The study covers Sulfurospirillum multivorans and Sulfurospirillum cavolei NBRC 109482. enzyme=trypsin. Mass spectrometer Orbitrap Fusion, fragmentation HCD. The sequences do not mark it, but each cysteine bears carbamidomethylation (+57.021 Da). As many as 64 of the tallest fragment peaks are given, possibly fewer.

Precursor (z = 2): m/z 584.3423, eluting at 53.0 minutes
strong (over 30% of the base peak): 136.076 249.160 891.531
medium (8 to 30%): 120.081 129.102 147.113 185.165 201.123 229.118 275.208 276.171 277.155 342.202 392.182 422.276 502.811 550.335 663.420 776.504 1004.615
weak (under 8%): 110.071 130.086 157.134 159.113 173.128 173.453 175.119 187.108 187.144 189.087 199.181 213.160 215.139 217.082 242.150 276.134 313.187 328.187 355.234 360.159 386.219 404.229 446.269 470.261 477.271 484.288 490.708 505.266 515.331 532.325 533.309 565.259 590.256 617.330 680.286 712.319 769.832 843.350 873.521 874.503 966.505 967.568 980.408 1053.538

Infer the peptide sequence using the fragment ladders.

The precursor at m/z 584.3423 with charge 2+ has a neutral mass of 1166.670 Da.

y series, read from the C-terminus, starting from water plus a proton (19.018):
y1 147.113: +128.095 = K
y2 275.208: +128.095 = K
y3 422.276: +147.068 = F
y4 550.335: +128.059 = Q
y5 663.420: +113.085 = L/I
y6 776.504: +113.084 = L/I
y7 891.531: +115.027 = D
y8 1004.615: +113.084 = L/I
Remaining mass between the last y ion and MH+: 163.06 = Y

b ions read from the N-terminal end; the starting point is a proton (1.007):
b2 277.155: +276.148 = a mass that would fit L/I + Y
b3 392.182: +115.027 = D
b4 505.266: +113.084 = L/I

The sequence assigned to this spectrum is YLDLLQFKK, and its computed mass is 1166.670 Da. Caveat: nothing in these steps tells L from I.

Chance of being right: 0.99
Marked peaks:
  136.076 imm(Y)
  891.531 y7
  249.160 a2
  392.182 b3
  663.420 y5
  776.504 y6
  129.102 y1-H2O
  277.155 b2
  1004.615 y8
  422.276 y3
  147.113 y1
  229.118 internal LD
  550.335 y4
  342.202 internal LDL
  201.123 internal LD-CO
  276.171 internal FK
  120.081 imm(F)
  275.208 y2
  502.811 y8^2
  130.086 y1-NH3
  470.261 internal DLLQ
  446.269 y7^2
  242.150 internal LQ
  533.309 y4-NH3
  532.325 y4-H2O
  505.266 b4
  404.229 internal QFK
  477.271 a4
  276.134 internal QF
  873.521 y7-H2O
  355.234 internal LLQ
  874.503 y7-NH3